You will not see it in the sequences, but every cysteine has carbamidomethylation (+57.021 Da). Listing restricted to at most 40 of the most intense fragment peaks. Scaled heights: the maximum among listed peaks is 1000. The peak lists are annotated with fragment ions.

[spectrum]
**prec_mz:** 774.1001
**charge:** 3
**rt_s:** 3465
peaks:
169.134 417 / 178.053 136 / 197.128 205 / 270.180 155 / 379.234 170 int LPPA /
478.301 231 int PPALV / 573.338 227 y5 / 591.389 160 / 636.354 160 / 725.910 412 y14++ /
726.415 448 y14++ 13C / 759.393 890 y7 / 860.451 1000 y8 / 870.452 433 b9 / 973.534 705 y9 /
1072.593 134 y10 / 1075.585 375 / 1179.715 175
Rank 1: ASLDELAGLPPALVITGEADVLR, probable
Modified residues: none
Elemental formula: C103H174N26O34
Monoisotopic mass: 2319.2686 Da
Intensity explained: 72%
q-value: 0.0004
Protein: Lipase (RAM_01600, A0A9R0NQM0)
Protein positions: 240-262
Species: Amycolatopsis mediterranei
Order not shown by the fragments: A1-L9, P10-L13, G17-E18, A19-R23

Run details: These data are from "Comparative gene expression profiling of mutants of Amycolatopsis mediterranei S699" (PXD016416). In terms of species, the sample is from Amycolatopsis mediterranei S699. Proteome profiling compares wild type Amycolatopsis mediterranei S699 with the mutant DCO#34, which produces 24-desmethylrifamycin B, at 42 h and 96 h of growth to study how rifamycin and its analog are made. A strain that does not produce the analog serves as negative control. Sample details: material: cells. Protease for the digest: trypsin. Recorded on Q Exactive.